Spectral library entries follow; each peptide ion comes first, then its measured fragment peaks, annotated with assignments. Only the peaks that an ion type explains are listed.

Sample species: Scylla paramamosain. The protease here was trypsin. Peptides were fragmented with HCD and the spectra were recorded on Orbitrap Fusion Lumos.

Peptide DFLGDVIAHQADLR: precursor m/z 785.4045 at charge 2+
m/z 101.071; ab 58; label Imm-Q
m/z 110.071; ab 1000; label Imm-H
m/z 120.081; ab 503; label Imm-F
m/z 143.118; ab 108; label int(LG-CO)
m/z 158.092; ab 50; label y1-NH3
m/z 171.113; ab 65; label int(LG)
m/z 175.119; ab 247; label y1
m/z 185.164; ab 55; label int(VI-CO)
m/z 209.103; ab 67; label int(AH)
m/z 213.160; ab 46; label int(VI)
m/z 235.108; ab 659; label a2
m/z 263.103; ab 303; label b2
m/z 266.125; ab 69; label int(HQ)
m/z 271.176; ab 49; label y2-NH3
m/z 272.124; ab 60; label int(GDV)
m/z 286.140; ab 175; label int(LGD)
m/z 288.203; ab 659; label y2
m/z 328.186; ab 64; label int(DVI)
m/z 337.162; ab 58; label int(AHQ)
m/z 376.186; ab 59; label b3
m/z 452.189; ab 66; label int(HQAD)
m/z 602.324; ab 104; label y5
m/z 739.384; ab 177; label y6
m/z 810.420; ab 308; label y7
m/z 923.506; ab 265; label y8
m/z 1022.573; ab 158; label y9
m/z 1137.601; ab 79; label y10
m/z 1194.622; ab 281; label y11
m/z 1307.705; ab 55; label y12
ID confidence: 99%

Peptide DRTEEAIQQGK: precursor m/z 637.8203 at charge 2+
m/z 101.071; ab 199; label Imm-Q
m/z 129.102; ab 446; label y1-H2O
m/z 130.086; ab 139; label y1-NH3
m/z 147.113; ab 217; label y1
m/z 186.123; ab 104; label y2-H2O
m/z 187.107; ab 68; label y2-NH3
m/z 204.134; ab 310; label y2
m/z 242.149; ab 52; label int(IQ)
m/z 255.109; ab 107; label b2-NH3
m/z 314.182; ab 212; label y3-H2O
m/z 315.166; ab 331; label y3-NH3
m/z 332.192; ab 99; label y3
m/z 351.656; ab 75; label b6(2+)
m/z 356.156; ab 62; label b3-NH3
m/z 442.240; ab 65; label y4-H2O
m/z 443.225; ab 191; label y4-NH3
m/z 460.251; ab 86; label y4
m/z 502.223; ab 60; label b4
m/z 603.272; ab 90; label a5
m/z 629.306; ab 76; label parent-NH3(2+)
m/z 631.268; ab 480; label b5
m/z 644.372; ab 77; label y6
m/z 674.310; ab 191; label a6
m/z 684.292; ab 73; label b6-H2O
m/z 685.278; ab 131; label b6-NH3
m/z 702.304; ab 1000; label b6
m/z 787.392; ab 717; label a7
m/z 815.388; ab 750; label b7
m/z 915.451; ab 302; label a8
m/z 943.446; ab 510; label b8
m/z 1043.509; ab 256; label a9
m/z 1071.510; ab 128; label b9
ID confidence: 99%